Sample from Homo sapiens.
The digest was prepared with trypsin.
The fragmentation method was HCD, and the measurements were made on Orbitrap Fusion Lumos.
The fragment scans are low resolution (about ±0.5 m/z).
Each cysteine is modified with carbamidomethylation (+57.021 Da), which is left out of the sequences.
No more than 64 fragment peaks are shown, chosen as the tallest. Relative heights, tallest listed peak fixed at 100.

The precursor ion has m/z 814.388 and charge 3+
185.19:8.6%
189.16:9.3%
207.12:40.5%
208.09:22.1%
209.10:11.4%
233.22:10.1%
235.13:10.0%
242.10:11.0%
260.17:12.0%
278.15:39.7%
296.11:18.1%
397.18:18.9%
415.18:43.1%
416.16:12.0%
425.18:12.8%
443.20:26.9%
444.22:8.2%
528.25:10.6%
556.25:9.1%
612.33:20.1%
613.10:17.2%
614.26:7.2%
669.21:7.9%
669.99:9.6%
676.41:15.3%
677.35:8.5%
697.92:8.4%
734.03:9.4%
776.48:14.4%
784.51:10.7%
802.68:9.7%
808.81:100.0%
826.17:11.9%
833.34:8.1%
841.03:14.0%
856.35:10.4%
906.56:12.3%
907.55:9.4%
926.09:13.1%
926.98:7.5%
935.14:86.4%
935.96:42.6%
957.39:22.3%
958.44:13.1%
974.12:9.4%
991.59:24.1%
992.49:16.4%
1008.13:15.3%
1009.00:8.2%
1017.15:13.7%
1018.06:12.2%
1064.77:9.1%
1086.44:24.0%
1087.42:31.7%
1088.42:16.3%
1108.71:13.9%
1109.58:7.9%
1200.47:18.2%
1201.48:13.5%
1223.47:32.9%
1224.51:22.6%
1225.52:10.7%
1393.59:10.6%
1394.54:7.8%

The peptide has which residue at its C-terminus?
K (lysine).

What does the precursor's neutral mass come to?
2440.142 Da [(m/z − 1.00728) × 3].

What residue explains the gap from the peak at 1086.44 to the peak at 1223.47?
The separation is 137.03, consistent with histidine (H) at residue mass 137.06.

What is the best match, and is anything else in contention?
QPSFIGMESAGIHETTYNSIMK, 0.99

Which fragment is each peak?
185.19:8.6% unknown
189.16:9.3% unknown
207.12:40.5% unknown
208.09:22.1% unknown
209.10:11.4% unknown
233.22:10.1% unknown
235.13:10.0% unknown
242.10:11.0% unknown
260.17:12.0% y2-H2O
278.15:39.7% y2
296.11:18.1% b3-NH3
397.18:18.9% unknown
415.18:43.1% unknown
416.16:12.0% unknown
425.18:12.8% unknown
443.20:26.9% b4-NH3
444.22:8.2% b4-NH3 M+1
528.25:10.6% unknown
556.25:9.1% b5-NH3
612.33:20.1% b6-H2O or y10++
613.10:17.2% unknown
614.26:7.2% unknown
669.21:7.9% unknown
669.99:9.6% unknown
676.41:15.3% unknown
677.35:8.5% unknown
697.92:8.4% unknown
734.03:9.4% unknown
776.48:14.4% y14++
784.51:10.7% b15-H2O++
802.68:9.7% unknown
808.81:100.0% unknown
826.17:11.9% unknown
833.34:8.1% unknown
841.03:14.0% y15++
856.35:10.4% y7
906.56:12.3% y16++
907.55:9.4% unknown
926.09:13.1% unknown
926.98:7.5% unknown
935.14:86.4% y17++
935.96:42.6% unknown
957.39:22.3% y8
958.44:13.1% y8 M+1
974.12:9.4% unknown
991.59:24.1% y18++
992.49:16.4% unknown
1008.13:15.3% unknown
1009.00:8.2% unknown
1017.15:13.7% unknown
1018.06:12.2% unknown
1064.77:9.1% unknown
1086.44:24.0% y9
1087.42:31.7% b11-H2O
1088.42:16.3% b11-H2O M+1
1108.71:13.9% y20++
1109.58:7.9% unknown
1200.47:18.2% b12-H2O
1201.48:13.5% b12-H2O M+1
1223.47:32.9% y10
1224.51:22.6% y10 M+1
1225.52:10.7% unknown
1393.59:10.6% y12
1394.54:7.8% y12 M+1

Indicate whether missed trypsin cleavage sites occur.
Zero.